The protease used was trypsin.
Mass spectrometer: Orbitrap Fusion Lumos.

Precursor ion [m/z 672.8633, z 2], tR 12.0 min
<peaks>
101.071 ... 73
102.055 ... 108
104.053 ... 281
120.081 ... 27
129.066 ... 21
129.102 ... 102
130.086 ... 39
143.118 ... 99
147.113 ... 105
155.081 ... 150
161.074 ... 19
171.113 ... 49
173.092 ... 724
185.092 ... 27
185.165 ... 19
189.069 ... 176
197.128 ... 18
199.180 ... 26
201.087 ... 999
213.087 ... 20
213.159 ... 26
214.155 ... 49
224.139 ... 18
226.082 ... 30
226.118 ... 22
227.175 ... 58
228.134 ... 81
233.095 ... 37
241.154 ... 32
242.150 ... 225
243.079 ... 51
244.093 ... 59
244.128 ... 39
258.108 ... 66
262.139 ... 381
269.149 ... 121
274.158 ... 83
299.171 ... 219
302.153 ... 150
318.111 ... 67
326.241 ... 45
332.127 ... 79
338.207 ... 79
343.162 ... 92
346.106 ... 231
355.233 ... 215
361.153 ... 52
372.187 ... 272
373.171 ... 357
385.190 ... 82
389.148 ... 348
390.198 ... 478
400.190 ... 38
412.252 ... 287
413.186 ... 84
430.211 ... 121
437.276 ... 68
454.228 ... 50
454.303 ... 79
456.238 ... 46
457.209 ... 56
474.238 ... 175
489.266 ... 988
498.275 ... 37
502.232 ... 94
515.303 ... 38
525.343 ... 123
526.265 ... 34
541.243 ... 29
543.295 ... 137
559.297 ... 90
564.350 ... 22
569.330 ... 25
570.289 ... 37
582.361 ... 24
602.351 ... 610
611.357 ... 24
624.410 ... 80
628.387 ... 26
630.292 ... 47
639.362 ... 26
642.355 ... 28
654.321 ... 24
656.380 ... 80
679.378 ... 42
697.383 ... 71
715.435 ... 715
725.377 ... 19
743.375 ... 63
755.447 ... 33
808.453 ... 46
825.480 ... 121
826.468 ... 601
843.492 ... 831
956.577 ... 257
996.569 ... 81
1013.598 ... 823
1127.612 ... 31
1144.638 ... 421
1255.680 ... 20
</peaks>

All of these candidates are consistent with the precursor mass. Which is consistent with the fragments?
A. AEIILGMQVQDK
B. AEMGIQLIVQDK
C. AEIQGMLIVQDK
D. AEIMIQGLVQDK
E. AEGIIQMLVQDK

AEMGIQLIVQDK, labeled B.

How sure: near certain, 99%
Explained peaks:
101.071	imm. Q
102.055	imm. E
104.053	imm. M
129.102	y1-H2O
130.086	y1-NH3
143.118	int. GI-CO
147.113	y1
161.074	int. MG-CO
171.113	int. GI
173.092	a2
185.165	int. IV-CO
189.069	int. MG
199.180	int. LI-CO
201.087	b2
213.159	int. IV
214.155	int. IQ-CO
227.175	int. LI
228.134	int. VQ
242.150	int. IQ
244.093	int. QD
244.128	y2-H2O
262.139	y2
299.171	int. GIQ
302.153	int. MGI
318.111	int. EMG
326.241	int. LIV
332.127	b3
343.162	int. VQD
355.233	int. IQL
361.153	a4
372.187	y3-H2O
373.171	y3-NH3
389.148	b4
390.198	y3
412.252	int. GIQL
430.211	int. MGIQ
454.303	int. QLIV
474.238	a5
489.266	y4
502.232	b5
602.351	y5
630.292	b6
715.435	y6
743.375	b7
825.480	y7-H2O
826.468	y7-NH3
843.492	y7
956.577	y8
996.569	y9-NH3
1013.598	y9
1127.612	y10-NH3
1144.638	y10
1255.680	y11-H2O